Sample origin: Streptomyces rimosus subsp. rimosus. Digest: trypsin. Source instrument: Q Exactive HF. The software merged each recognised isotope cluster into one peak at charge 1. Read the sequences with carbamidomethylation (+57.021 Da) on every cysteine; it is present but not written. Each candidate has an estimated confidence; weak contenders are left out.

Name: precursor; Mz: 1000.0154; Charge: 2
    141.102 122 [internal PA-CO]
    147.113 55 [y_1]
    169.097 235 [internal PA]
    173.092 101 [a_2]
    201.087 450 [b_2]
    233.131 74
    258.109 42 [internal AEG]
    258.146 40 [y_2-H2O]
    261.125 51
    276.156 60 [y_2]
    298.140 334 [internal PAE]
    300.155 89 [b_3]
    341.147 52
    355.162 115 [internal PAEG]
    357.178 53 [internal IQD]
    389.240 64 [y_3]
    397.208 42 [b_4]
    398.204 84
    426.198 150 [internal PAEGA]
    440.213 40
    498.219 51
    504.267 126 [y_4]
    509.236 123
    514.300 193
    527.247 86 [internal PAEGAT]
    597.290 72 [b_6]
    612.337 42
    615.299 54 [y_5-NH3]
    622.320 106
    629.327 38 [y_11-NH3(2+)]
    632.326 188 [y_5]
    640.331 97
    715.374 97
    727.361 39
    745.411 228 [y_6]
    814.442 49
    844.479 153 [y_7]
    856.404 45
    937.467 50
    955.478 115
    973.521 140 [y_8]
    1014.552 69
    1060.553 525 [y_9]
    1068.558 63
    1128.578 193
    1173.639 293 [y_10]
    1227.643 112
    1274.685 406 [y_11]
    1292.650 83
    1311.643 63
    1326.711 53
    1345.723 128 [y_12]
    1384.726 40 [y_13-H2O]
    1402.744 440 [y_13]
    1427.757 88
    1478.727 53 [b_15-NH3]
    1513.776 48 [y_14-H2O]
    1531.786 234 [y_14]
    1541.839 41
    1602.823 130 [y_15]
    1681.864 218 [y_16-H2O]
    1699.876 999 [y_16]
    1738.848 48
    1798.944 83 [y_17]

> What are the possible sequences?
#1 AEVPAEGATLSEVIQDLEK (firm)